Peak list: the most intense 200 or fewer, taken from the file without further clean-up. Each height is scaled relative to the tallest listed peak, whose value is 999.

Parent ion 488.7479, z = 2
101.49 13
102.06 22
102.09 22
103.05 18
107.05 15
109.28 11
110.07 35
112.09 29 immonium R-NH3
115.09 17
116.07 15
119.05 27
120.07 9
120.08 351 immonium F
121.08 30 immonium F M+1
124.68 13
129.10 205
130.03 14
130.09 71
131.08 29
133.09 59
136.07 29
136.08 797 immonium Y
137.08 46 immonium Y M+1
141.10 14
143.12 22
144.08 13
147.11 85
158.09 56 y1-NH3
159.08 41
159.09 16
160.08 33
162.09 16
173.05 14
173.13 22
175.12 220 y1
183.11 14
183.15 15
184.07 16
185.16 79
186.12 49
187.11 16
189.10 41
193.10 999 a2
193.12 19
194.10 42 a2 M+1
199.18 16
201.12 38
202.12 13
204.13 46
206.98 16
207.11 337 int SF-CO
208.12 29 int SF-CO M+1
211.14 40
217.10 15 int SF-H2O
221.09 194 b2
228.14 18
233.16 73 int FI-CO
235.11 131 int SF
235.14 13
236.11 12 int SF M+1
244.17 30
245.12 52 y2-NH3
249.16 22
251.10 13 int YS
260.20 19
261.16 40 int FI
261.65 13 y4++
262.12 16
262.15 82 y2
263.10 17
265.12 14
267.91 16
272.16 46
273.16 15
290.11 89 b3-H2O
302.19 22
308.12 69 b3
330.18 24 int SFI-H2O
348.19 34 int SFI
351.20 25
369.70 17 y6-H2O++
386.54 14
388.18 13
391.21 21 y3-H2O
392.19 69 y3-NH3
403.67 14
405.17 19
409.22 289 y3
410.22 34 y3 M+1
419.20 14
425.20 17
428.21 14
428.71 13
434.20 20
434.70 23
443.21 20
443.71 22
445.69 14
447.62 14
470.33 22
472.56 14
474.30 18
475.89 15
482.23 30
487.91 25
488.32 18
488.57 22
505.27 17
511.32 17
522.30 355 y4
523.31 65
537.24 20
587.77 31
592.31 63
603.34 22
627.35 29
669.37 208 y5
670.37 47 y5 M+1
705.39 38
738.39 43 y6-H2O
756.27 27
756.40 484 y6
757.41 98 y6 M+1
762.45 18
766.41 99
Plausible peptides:
1. GYSFIFSR (99%)
Modified residues: none | Formula: C47H65N11O12 | Mass error: -0.2 ppm | Intensity explained: 69% | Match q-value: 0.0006 | Precursor neutral mass: 975.481 Da | Stretches of unproven order: G1-Y2

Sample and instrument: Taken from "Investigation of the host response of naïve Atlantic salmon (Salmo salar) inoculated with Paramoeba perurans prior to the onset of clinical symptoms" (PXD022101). Sample from Salmo salar. Experimental condition: material: blood serum. Protease for the digest: trypsin. Peptides were fragmented with HCD and the spectra were recorded on Q Exactive.